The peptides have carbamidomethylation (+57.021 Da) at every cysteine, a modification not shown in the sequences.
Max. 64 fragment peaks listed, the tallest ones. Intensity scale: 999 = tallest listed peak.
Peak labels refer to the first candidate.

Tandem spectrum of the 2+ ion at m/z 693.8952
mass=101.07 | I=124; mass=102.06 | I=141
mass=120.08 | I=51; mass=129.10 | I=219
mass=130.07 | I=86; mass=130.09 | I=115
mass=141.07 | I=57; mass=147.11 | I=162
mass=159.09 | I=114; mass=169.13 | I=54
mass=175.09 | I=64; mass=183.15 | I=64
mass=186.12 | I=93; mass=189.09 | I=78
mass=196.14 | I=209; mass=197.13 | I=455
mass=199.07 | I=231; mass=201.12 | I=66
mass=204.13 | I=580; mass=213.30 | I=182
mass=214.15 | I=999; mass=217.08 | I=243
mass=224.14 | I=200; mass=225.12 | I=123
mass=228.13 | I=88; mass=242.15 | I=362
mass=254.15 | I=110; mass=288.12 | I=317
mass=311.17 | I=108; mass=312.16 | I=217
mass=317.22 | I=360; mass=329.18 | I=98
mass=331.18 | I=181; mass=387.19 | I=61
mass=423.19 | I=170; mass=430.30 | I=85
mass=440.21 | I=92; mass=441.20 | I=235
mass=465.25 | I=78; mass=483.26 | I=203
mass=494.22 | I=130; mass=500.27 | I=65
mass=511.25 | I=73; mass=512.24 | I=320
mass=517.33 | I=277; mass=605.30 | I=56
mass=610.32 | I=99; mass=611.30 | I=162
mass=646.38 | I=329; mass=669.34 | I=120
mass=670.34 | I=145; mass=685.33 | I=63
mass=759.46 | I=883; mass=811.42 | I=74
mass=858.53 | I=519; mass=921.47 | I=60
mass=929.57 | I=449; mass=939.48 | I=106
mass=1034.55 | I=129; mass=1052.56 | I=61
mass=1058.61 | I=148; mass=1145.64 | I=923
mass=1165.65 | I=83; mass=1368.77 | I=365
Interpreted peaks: y1 +K = 147.11; y2 +G = 204.13; y3 +I = 317.22; y4 +I = 430.30; y5 +S = 517.33; y6 +E = 646.38; y7 +L = 759.46; y8 +V = 858.53; y9 +A = 929.57; y10 +E = 1058.61; y11 +S = 1145.64; b2 +QL = 242.15; b3 +S = 329.18; y1-H2O = 129.10; y1-NH3 = 130.09; y2-H2O = 186.12; b2-H2O = 224.14; b2-NH3 = 225.12; b3-H2O = 311.17; b3-NH3 = 312.16; b4-H2O = 440.21; b4-NH3 = 441.20; b5-H2O = 511.25; b5-NH3 = 512.24; b6-H2O = 610.32; b6-NH3 = 611.30; b9-H2O = 939.48; b10-H2O = 1052.56; b11-H2O = 1165.65; a1 = 101.07; a2 = 214.15; int SE-CO = 189.09; int SE-H2O = 199.07; int LS = 201.12; int SE = 217.08; int SEA = 288.12; int SEAV = 387.19; immonium E = 102.06
Potential peptides:
- QLSEAVLESIIGK | very strong
Calculated mass: 1385.7766 Da
Mass error: -0.5 ppm
Bonds covered: 11 of 12
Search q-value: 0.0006
Observed mass: 1385.776 Da

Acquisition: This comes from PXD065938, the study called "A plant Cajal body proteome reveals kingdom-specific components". Taxon: Nicotiana benthamiana. Sample details: material: leaf; extract: streptavidin-enriched biotinylated proteins; treatment: biotin labelling; method: Q Exactive HF, top7; pooled peak list. Digestion was done with trypsin. The peak lists were processed by MaxQuant, which moves fragments of known charge to their 1+ m/z.